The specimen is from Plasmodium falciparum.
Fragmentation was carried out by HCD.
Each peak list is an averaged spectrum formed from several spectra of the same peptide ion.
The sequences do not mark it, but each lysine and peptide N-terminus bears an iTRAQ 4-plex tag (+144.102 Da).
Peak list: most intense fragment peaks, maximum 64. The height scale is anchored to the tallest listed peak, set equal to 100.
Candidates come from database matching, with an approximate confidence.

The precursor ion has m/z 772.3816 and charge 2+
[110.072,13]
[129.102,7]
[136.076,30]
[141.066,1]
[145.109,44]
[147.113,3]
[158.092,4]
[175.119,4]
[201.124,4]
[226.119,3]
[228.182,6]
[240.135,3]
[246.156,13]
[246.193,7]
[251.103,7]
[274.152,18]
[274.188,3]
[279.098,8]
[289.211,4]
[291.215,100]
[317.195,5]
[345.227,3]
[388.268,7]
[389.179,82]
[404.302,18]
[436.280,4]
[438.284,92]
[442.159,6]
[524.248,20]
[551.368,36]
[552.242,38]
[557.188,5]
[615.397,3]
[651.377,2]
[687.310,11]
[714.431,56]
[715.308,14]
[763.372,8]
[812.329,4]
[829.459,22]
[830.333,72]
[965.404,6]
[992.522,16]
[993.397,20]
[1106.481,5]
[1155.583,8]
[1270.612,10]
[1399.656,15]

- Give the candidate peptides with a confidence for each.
  EDYYDYLFK
How sure: very strong

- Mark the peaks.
  Y immonium (136.08); cleaved tag (145.11); a1 (246.16); internal DY-CO (251.10); b1 (274.15); y1-NH3 (274.19); internal DY (279.10); y1 (291.22); b2 (389.18); y2 (438.28); internal DYY (442.16); a3 (524.25); y3 (551.37); b3 (552.24); internal DYYD (557.19); a4 (687.31); y4 (714.43); b4 (715.31); parent-H2O++ (763.37); b5-H2O (812.33); y5 (829.46); b5 (830.33); a6 (965.40); y6 (992.52); b6 (993.40); b7 (1106.48); y7 (1155.58); y8 (1270.61)

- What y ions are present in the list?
  y1, y2, y3, y4, y5, y6, y7 and y8.